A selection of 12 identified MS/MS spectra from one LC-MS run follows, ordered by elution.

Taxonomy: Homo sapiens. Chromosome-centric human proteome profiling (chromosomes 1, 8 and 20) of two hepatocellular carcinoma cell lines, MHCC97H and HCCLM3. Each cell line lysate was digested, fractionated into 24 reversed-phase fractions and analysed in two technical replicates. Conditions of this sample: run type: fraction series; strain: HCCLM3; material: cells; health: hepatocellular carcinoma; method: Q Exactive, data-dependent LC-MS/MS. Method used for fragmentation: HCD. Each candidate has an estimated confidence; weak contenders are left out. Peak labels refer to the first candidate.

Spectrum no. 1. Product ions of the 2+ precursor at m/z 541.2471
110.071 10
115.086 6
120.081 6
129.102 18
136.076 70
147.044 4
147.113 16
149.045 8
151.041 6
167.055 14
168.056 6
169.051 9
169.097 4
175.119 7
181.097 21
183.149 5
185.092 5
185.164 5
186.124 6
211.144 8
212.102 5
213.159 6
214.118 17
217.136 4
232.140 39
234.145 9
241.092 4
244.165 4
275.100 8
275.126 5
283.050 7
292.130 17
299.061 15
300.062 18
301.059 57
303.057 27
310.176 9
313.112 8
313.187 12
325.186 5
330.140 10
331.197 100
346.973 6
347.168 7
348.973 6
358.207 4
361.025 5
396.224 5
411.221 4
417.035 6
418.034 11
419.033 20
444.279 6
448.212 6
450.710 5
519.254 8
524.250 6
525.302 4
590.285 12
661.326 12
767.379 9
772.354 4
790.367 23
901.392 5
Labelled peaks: 175.119 (y1 +R), 232.140 (y2 +G), 347.168 (y3 +N(deam)), 448.212 (y4 +T), 519.254 (y5 +A), 590.285 (y6 +A), 661.326 (y7 +A), 790.367 (y8 +E), 292.130 (b2 +YQ), 330.140 (y3-NH3), 772.354 (y8-H2O), 901.392 (y9-NH3), 450.710 (y9-H2O++), 275.100 (b2-NH3), 214.118 (internal AAA), 136.076 (imm Y)
Rank 1: YQEAAATN(deam)GR (0.99)
Formula: C44H68N14O18
Calculated mass: 1080.4836 Da
Cleavages seen: 8 of 9
Precursor neutral mass: 1080.480 Da

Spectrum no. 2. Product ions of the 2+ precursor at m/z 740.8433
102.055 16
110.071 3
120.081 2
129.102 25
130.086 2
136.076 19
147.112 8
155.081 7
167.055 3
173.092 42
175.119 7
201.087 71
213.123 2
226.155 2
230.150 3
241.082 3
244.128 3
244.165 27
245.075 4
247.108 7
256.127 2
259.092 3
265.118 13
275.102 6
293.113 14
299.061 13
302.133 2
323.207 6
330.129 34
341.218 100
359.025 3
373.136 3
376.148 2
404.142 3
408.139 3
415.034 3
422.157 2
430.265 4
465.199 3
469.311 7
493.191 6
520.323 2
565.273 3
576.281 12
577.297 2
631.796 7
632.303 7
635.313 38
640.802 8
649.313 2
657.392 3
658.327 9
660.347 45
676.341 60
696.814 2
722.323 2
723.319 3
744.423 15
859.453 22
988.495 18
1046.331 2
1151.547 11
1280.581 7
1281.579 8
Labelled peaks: 147.112 (y1 +K), 244.165 (y2 +P), 341.218 (y3 +P), 469.311 (y4 +K), 657.392 (y6 +ST), 744.423 (y7 +S), 859.453 (y8 +D), 988.495 (y9 +E), 1151.547 (y10 +Y), 576.281 (y10++), 640.802 (y11++ +E), 201.087 (b2 +AE), 330.129 (b3 +E), 493.191 (b4 +Y), 129.102 (y1-H2O), 130.086 (y1-NH3), 226.155 (y2-H2O), 323.207 (y3-H2O), 631.796 (y11-H2O++), 696.814 (y12-NH3++), 173.092 (a2), 302.133 (a3), 465.199 (a4), 230.150 (internal TK), 241.082 (internal EE-H2O), 245.075 (internal ED), 259.092 (internal EE), 265.118 (internal EY-CO), 275.102 (internal EY-H2O), 293.113 (internal EY), 404.142 (internal EEY-H2O), 408.139 (internal YED), 422.157 (internal EEY), 102.055 (imm E), 136.076 (imm Y), 632.303 (y11-H2O++ iso1)
Rank 1: AEEYEDSSTKPPK (0.99)
Formula: C63H97N15O26
Calculated mass: 1479.6729 Da
Cleavages seen: 10 of 12
Precursor neutral mass: 1479.672 Da

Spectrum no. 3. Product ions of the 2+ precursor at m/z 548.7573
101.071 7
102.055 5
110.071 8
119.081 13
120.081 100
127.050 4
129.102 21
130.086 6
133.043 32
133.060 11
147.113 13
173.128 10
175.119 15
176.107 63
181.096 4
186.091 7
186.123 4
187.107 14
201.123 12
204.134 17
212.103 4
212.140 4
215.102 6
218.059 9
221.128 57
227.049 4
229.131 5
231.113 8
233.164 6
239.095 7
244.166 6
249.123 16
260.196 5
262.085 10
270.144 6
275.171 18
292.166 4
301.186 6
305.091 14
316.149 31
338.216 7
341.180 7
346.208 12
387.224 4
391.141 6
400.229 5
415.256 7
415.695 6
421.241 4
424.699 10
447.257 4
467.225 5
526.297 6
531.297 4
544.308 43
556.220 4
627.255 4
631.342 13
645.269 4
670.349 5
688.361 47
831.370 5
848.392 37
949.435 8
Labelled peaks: 147.113 (y1 +K), 204.134 (y2 +G), 275.171 (y3 +A), 346.208 (y4 +A), 447.257 (y5 +T), 544.308 (y6 +P), 631.342 (y7 +S), 688.361 (y8 +G), 848.392 (y9 +C(cam)), 424.699 (y9++), 949.435 (y10 +T), 249.123 (b2 +FT), 129.102 (y1-H2O), 130.086 (y1-NH3), 186.123 (y2-H2O), 187.107 (y2-NH3), 526.297 (y6-H2O), 670.349 (y8-H2O), 831.370 (y9-NH3), 415.695 (y9-H2O++), 231.113 (b2-H2O), 391.141 (b3-H2O), 221.128 (a2), 218.059 (internal C(cam)G), 262.085 (internal TC(cam)), 270.144 (internal PTA), 305.091 (internal C(cam)GS), 341.180 (internal PTAA), 120.081 (imm F), 133.043 (imm C(cam))
Rank 1: FTC(cam)GSPTAAGK (0.99)
Formula: C46H73N13O16S
Calculated mass: 1095.5019 Da
Cleavages seen: 10 of 10
Precursor neutral mass: 1095.500 Da

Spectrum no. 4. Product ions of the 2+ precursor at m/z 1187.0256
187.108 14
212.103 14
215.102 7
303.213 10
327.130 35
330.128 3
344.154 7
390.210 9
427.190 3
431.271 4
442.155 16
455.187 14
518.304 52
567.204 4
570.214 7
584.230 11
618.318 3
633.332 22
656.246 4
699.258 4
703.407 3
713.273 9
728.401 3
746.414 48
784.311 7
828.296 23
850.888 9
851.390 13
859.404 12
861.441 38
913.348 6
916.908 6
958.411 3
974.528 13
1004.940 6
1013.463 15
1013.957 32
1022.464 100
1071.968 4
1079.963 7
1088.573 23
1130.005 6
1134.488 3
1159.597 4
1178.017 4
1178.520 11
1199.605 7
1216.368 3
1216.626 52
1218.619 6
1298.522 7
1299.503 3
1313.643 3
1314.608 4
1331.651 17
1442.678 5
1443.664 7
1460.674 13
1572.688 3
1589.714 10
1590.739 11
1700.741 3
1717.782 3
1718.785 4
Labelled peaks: 303.213 (y2 +RK), 431.271 (y3 +Q), 518.304 (y4 +S), 633.332 (y5 +D), 746.414 (y6 +L), 861.441 (y7 +D), 974.528 (y8 +I), 1088.573 (y9 +N), 1159.597 (y10 +A), 1216.626 (y11 +G), 1331.651 (y12 +D), 1460.674 (y13 +E), 1589.714 (y14 +E), 1717.782 (y15 +Q), 859.404 (y15++), 916.908 (y16++ +D), 1022.464 (y18++ +PN), 1079.963 (y19++ +D), 215.102 (b2 +DV), 330.128 (b3 +D), 427.190 (b4 +P), 656.246 (b6 +ND), 784.311 (b7 +Q), 913.348 (b8 +E), 728.401 (y6-H2O), 1199.605 (y11-NH3), 1313.643 (y12-H2O), 1314.608 (y12-NH3), 1442.678 (y13-H2O), 1443.664 (y13-NH3), 1572.688 (y14-NH3), 1700.741 (y15-NH3), 850.888 (y15-NH3++), 1013.463 (y18-H2O++), 1013.957 (y18-NH3++), 187.108 (a2), 1178.017 (precursor-H2O++), 1178.520 (precursor-NH3++), 212.103 (internal PN), 327.130 (internal DPN), 442.155 (internal DPND), 455.187 (internal PNDQ), 584.230 (internal PNDQE), 713.273 (internal PNDQEE), 851.390 (y15-NH3++ iso1), 1718.785 (y15 iso1)
Rank 1: DVDPNDQEEDGANIDLDSQRK (0.99)
Formula: C94H149N29O43
Calculated mass: 2372.0364 Da
Cleavages seen: 18 of 20
Precursor neutral mass: 2372.037 Da

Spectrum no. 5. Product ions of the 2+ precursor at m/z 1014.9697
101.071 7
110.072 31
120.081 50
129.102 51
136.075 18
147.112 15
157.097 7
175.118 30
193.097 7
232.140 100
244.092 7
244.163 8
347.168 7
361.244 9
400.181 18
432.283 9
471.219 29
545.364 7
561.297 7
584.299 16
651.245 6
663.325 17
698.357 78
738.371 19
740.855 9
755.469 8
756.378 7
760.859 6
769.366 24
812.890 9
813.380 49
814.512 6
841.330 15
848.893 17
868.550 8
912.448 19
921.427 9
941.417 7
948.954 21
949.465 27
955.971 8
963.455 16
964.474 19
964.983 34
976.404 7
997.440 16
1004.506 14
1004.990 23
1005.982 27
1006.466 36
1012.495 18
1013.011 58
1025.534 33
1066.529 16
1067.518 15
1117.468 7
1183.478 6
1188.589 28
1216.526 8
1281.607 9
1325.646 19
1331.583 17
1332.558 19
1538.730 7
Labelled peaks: 175.118 (y1 +R), 232.140 (y2 +G), 347.168 (y3 +D), 561.297 (y5 +TL), 698.357 (y6 +H), 813.380 (y7 +D), 912.448 (y8 +V), 1025.534 (y9 +L), 1188.589 (y10 +Y), 1325.646 (y11 +H), 663.325 (y11++), 769.366 (y13++ +PD), 812.890 (y14++ +S), 841.330 (b8), 1117.468 (b10 +YL), 1216.526 (b11 +V), 1331.583 (b12 +D), 760.859 (y13-NH3++), 1006.466 (precursor-NH3++), 110.072 (imm H), 136.075 (imm Y)
Rank 1: TSSESPDHYLVDHTLDGR (0.99)
Formula: C85H129N25O33
Calculated mass: 2027.9185 Da
Cleavages seen: 12 of 17
Precursor neutral mass: 2027.925 Da

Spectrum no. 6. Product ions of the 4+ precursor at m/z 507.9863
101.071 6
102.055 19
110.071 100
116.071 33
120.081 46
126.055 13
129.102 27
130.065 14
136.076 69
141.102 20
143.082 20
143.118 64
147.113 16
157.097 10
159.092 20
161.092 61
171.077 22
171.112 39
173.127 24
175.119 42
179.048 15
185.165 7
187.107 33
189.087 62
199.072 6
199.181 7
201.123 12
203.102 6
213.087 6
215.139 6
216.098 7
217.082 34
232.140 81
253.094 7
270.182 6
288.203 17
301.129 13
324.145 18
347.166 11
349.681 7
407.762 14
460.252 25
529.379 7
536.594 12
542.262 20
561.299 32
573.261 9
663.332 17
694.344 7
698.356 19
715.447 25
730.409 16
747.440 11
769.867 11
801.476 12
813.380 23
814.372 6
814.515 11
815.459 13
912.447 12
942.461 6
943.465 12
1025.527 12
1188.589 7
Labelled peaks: 175.119 (y1 +R), 232.140 (y2 +G), 347.166 (y3 +D), 460.252 (y4 +L), 561.299 (y5 +T), 698.356 (y6 +H), 349.681 (y6++), 813.380 (y7 +D), 912.447 (y8 +V), 1025.527 (y9 +L), 1188.589 (y10 +Y), 663.332 (y11++ +H), 542.262 (y14+++ +SPD), 189.087 (b2 +TS), 171.077 (b2-H2O), 161.092 (a2), 199.072 (internal SE-H2O), 213.087 (internal PD), 215.139 (internal TL), 217.082 (internal SE), 253.094 (internal DH), 301.129 (internal HY), 102.055 (imm E), 110.071 (imm H), 136.076 (imm Y)
Rank 1: TSSESPDHYLVDHTLDGR (0.99)
Formula: C85H129N25O33
Calculated mass: 2027.9185 Da
Cleavages seen: 13 of 17
Precursor neutral mass: 2027.916 Da

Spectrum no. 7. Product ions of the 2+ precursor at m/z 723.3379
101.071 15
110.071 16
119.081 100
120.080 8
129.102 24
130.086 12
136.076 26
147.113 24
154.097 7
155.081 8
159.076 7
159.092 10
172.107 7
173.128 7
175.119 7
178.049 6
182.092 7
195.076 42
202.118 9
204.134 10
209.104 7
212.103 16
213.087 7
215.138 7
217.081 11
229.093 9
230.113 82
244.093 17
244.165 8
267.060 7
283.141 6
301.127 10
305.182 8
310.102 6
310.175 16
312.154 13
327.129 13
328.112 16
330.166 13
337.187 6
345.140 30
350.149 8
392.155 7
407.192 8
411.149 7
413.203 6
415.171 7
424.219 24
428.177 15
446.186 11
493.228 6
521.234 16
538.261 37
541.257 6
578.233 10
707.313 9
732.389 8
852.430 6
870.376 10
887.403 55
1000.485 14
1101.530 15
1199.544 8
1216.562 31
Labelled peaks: 147.113 (y1 +K), 310.175 (y2 +Y), 424.219 (y3 +N), 538.261 (y4 +N), 887.403 (y6 +YW), 1000.485 (y7 +L), 1101.530 (y8 +T), 1216.562 (y9 +D), 230.113 (b2 +TQ), 345.140 (b3 +D), 446.186 (b4 +T), 129.102 (y1-H2O), 130.086 (y1-NH3), 407.192 (y3-NH3), 521.234 (y4-NH3), 707.313 (y5-NH3), 870.376 (y6-NH3), 1199.544 (y9-NH3), 212.103 (b2-H2O), 213.087 (b2-NH3), 327.129 (b3-H2O), 328.112 (b3-NH3), 428.177 (b4-H2O), 541.257 (b5-H2O), 202.118 (a2), 215.138 (internal TL), 217.081 (internal DT), 229.093 (internal NN), 244.093 (internal QD), 301.127 (internal WN), 312.154 (internal DTL-H2O), 330.166 (internal DTL), 350.149 (internal YW), 392.155 (internal NNY), 415.171 (internal WNN), 493.228 (internal DTLY), 578.233 (internal YWNN), 101.071 (imm Q), 136.076 (imm Y), 159.092 (imm W)
Rank 1: TQDTLYWNNYK (0.99)
Formula: C66H92N16O21
Calculated mass: 1444.6623 Da
Cleavages seen: 8 of 10
Precursor neutral mass: 1444.661 Da

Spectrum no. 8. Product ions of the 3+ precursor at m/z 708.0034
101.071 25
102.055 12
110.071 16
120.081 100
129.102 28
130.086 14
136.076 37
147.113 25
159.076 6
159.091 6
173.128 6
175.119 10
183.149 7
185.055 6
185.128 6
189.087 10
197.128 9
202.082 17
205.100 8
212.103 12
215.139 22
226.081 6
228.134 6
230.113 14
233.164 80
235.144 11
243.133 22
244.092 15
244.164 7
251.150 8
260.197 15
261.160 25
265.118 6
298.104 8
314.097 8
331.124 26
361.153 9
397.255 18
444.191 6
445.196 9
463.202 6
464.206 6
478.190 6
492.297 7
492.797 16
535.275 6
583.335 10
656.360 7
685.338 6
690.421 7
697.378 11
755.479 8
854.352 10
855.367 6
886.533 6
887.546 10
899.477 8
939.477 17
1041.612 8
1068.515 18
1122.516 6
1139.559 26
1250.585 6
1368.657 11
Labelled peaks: 147.113 (y1 +K), 260.197 (y2 +L), 397.255 (y3 +H), 583.335 (y4 +W), 697.378 (y5 +N), 939.477 (y7 +NQ), 1068.515 (y8 +E), 1139.559 (y9 +A), 1368.657 (y11 +TQ), 261.160 (b2 +IF), 129.102 (y1-H2O), 130.086 (y1-NH3), 1250.585 (y10-NH3), 233.164 (a2), 202.082 (internal SN), 212.103 (internal TQ-H2O), 226.081 (internal NE-H2O), 230.113 (internal TQ), 244.092 (internal NE), 251.150 (internal HL), 265.118 (internal YT), 331.124 (internal SNE), 478.190 (internal FSNE), 101.071 (imm Q), 102.055 (imm E), 110.071 (imm H), 120.081 (imm F), 136.076 (imm Y), 159.091 (imm W)
Rank 1: IFSNEYTQAENQNWHLK (0.99)
Formula: C95H136N26O30
Calculated mass: 2120.9916 Da
Cleavages seen: 10 of 16
Precursor neutral mass: 2120.988 Da

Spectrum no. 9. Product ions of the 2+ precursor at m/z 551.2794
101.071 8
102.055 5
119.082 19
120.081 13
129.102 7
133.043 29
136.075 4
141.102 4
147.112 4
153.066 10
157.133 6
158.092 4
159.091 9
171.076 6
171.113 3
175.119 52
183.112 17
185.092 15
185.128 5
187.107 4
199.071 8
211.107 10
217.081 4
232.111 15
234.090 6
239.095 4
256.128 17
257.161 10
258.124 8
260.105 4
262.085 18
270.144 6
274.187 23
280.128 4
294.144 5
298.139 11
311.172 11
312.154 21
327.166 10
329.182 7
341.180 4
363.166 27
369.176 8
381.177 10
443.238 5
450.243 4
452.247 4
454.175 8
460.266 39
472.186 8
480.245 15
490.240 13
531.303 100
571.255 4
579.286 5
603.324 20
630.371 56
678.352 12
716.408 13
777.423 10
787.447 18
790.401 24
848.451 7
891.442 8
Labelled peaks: 175.119 (y1 +R), 274.187 (y2 +V), 460.266 (y3 +W), 531.303 (y4 +A), 630.371 (y5 +V), 790.401 (y6 +C(cam)), 891.442 (y7 +T), 211.107 (b2 +(pyro)-QV), 312.154 (b3 +T), 472.186 (b4 +C(cam)), 571.255 (b5 +V), 158.092 (y1-NH3), 257.161 (y2-NH3), 443.238 (y3-NH3), 294.144 (b3-H2O), 454.175 (b4-H2O), 183.112 (a2), 171.113 (internal VA), 232.111 (internal C(cam)V-CO), 234.090 (internal TC(cam)-CO), 258.124 (internal AW), 260.105 (internal C(cam)V), 262.085 (internal TC(cam)), 101.071 (imm Q), 133.043 (imm C(cam)), 159.091 (imm W)
Rank 1: (pyro)-QVTC(cam)VAWVR (0.99)
Formula: C49H76N14O13S
Calculated mass: 1100.5437 Da
Cleavages seen: 7 of 8
Precursor neutral mass: 1100.544 Da

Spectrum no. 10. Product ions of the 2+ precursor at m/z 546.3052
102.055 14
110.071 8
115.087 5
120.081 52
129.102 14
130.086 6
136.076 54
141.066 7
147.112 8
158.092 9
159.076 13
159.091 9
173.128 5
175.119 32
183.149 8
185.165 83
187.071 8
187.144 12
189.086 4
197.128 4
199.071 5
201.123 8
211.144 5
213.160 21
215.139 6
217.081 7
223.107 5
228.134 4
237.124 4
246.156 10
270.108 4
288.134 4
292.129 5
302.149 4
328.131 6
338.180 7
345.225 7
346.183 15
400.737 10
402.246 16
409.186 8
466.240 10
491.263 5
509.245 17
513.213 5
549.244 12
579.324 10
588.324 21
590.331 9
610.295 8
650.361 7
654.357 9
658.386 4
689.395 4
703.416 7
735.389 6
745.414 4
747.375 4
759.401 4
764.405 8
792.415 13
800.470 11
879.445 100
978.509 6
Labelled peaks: 175.119 (y1 +R), 246.156 (y2 +A), 345.225 (y3 +V), 402.246 (y4 +G), 588.324 (y5 +W), 735.389 (y6 +F), 792.415 (y7 +G), 879.445 (y8 +S), 978.509 (y9 +V), 213.160 (b2 +LV), 747.375 (b7), 158.092 (y1-NH3), 185.165 (a2), 228.134 (internal GVA), 292.129 (internal SGF), 120.081 (imm F), 159.091 (imm W)
Rank 1: LVSGFWGVAR (0.99)
Formula: C52H78N14O12
Calculated mass: 1090.5924 Da
Cleavages seen: 9 of 9
Precursor neutral mass: 1090.596 Da

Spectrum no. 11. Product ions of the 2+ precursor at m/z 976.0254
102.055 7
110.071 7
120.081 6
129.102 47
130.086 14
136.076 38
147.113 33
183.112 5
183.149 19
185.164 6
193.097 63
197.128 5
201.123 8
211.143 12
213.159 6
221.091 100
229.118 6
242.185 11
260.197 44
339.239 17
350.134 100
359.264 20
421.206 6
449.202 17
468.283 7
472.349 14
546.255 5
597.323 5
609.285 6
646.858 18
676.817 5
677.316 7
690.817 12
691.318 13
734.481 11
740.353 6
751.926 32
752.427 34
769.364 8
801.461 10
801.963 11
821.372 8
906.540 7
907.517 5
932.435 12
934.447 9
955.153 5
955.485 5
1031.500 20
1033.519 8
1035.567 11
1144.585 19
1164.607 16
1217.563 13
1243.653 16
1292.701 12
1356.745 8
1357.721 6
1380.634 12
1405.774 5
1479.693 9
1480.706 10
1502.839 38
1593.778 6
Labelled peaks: 147.113 (y1 +K), 260.197 (y2 +L), 359.264 (y3 +V), 472.349 (y4 +L), 734.481 (y6 +YV), 1035.567 (y9 +EGD), 1164.607 (y10 +E), 1292.701 (y11 +K), 646.858 (y11++), 1405.774 (y12 +I), 1502.839 (y13 +P), 751.926 (y13++), 801.461 (y14++ +V), 221.091 (b2 +GY), 350.134 (b3 +E), 449.202 (b4 +V), 546.255 (b5 +P), 1217.563 (b11), 609.285 (b11++), 1380.634 (b12 +Y), 690.817 (b12++), 1479.693 (b13 +V), 740.353 (b13++), 129.102 (y1-H2O), 130.086 (y1-NH3), 242.185 (y2-H2O), 193.097 (a2), 421.206 (a4), 183.149 (internal PI-CO), 185.164 (internal VL-CO), 197.128 (internal VP), 201.123 (internal EV-CO), 211.143 (internal PI), 213.159 (internal VL), 229.118 (internal EV), 339.239 (internal PIK), 468.283 (internal PIKE), 597.323 (internal PIKEE), 102.055 (imm E), 136.076 (imm Y), 691.318 (b12++ iso1), 752.427 (y13++ iso1), 801.963 (y14++ iso1), 1480.706 (b13 iso1)
Rank 1: GYEVPIKEEGDYVLVLK (0.99)
Formula: C91H143N19O28
Calculated mass: 1950.0350 Da
Cleavages seen: 13 of 16
Precursor neutral mass: 1950.036 Da

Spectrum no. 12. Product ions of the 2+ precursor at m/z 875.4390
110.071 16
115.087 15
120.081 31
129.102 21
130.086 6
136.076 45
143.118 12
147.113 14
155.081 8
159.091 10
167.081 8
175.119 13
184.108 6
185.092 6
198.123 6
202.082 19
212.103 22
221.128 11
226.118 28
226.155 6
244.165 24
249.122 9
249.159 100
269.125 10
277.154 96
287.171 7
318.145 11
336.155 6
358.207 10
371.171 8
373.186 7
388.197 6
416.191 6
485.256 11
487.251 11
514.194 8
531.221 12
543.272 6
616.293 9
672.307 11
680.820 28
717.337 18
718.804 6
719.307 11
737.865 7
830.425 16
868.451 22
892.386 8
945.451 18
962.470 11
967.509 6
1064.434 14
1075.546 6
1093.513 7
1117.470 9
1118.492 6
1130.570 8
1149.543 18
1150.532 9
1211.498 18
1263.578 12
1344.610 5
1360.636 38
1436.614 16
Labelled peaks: 147.113 (y1 +K), 244.165 (y2 +P), 358.207 (y3 +N), 487.251 (y4 +E), 616.293 (y5 +E), 717.337 (y6 +T), 830.425 (y7 +L), 945.451 (y8 +D), 1149.543 (y10 +GF), 1263.578 (y11 +N), 1360.636 (y12 +P), 680.820 (y12++), 277.154 (b2 +YI), 129.102 (y1-H2O), 130.086 (y1-NH3), 226.155 (y2-H2O), 672.307 (y12-NH3++), 249.159 (a2), 184.108 (internal PN-CO), 212.103 (internal PN), 269.125 (internal PNG), 416.191 (internal PNGF), 531.221 (internal PNGFD), 120.081 (imm F), 136.076 (imm Y)
Rank 1: YIIPNGFDLTEENPK (0.99)
Formula: C80H120N18O26
Calculated mass: 1748.8621 Da
Cleavages seen: 12 of 14
Precursor neutral mass: 1748.863 Da